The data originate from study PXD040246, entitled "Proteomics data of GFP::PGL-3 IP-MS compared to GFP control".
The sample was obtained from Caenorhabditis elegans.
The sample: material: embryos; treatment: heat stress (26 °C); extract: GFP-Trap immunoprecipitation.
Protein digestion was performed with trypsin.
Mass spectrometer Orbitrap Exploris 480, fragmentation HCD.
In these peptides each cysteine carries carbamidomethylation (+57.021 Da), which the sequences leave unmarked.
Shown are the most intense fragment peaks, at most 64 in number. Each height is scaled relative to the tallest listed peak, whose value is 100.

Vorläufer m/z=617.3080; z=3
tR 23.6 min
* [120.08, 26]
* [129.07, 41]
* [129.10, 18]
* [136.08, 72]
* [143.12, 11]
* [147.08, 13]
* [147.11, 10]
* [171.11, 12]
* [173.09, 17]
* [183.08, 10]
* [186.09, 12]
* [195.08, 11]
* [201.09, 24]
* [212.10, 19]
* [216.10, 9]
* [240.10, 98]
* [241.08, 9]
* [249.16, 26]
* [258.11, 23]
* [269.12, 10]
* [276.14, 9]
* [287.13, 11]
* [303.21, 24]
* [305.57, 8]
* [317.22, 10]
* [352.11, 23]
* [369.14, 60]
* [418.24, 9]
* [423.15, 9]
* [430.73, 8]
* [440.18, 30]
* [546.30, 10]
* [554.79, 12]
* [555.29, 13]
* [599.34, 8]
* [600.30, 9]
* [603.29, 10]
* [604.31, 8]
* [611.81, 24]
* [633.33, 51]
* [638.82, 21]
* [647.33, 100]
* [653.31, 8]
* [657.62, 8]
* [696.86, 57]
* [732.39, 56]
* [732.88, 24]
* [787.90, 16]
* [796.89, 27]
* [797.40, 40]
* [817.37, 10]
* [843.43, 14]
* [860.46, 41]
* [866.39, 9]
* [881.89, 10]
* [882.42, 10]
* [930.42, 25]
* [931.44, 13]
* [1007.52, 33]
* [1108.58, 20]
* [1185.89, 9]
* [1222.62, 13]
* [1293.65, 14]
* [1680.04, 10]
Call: EQEAVANTFQVSQDRK
Estimated confidence: confident, 99%
Modifications: none | Mass error: +3.0 ppm | Explained intensity: 71% | Bond coverage: 13 of 15 | Protein match: Isoform d of Cullin-2 (cul-2, Q17390-3) | Taxon: Caenorhabditis elegans
Fragment assignments:
* 120.08 = imm. F
* 129.10 = y1-H2O
* 143.12 = internal-AV-CO
* 147.11 = y1
* 171.11 = internal-AV
* 173.09 = internal-EA-CO
* 183.08 = internal-EA-H2O
* 186.09 = internal-AN
* 201.09 = internal-EA
* 216.10 = internal-NT
* 240.10 = b2-H2O
* 241.08 = b2-NH3
* 258.11 = b2
* 269.12 = internal-ANT-H2O
* 287.13 = internal-ANT
* 303.21 = y2
* 369.14 = b3-H2O
* 418.24 = y3
* 430.73 = y7 2+
* 440.18 = b4-H2O
* 546.30 = y4
* 554.79 = y9 2+
* 555.29 = y9 2+ iso1
* 603.29 = y10-NH3 2+
* 611.81 = y10 2+
* 633.33 = y5
* 638.82 = y11-NH3 2+
* 647.33 = y11 2+
* 696.86 = y12 2+
* 732.39 = y6
* 787.90 = y14-H2O 2+
* 796.89 = y14 2+
* 797.40 = y14 2+ iso1
* 843.43 = y7-NH3
* 860.46 = y7
* 1007.52 = y8
* 1108.58 = y9
* 1222.62 = y10
* 1293.65 = y11